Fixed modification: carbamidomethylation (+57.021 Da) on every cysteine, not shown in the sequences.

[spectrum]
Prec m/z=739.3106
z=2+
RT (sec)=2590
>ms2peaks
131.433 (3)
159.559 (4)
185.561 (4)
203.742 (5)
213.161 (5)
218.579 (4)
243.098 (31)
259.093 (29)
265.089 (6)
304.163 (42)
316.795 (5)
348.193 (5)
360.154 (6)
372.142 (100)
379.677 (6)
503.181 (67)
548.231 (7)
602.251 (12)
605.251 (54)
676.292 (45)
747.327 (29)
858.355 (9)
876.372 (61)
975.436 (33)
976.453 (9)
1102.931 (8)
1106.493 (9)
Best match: [Acetyl]-AEEMVEAAGEDER
Certainty: 99%
Modifications: acetylation on the N-terminus | Formula: C58H92N16O27S | Monoisotopic mass: 1476.6039 Da | Protein: Splicing factor 3B subunit 3 (SF3B3, Q15393) | Protein positions: 820-832
Fragment matches: 243.10 -> b2+; 259.09 -> int(EE); 304.16 -> y2+; 372.14 -> b3+; 503.18 -> b4+; 548.23 -> y4+; 602.25 -> b5+; 605.25 -> y5+; 676.29 -> y6+; 747.33 -> y7+; 858.36 -> y8-H2O+; 876.37 -> y8+; 975.44 -> y9+; 1106.49 -> y10+

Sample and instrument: Source organism: Homo sapiens. Precursor fragmentation: HCD.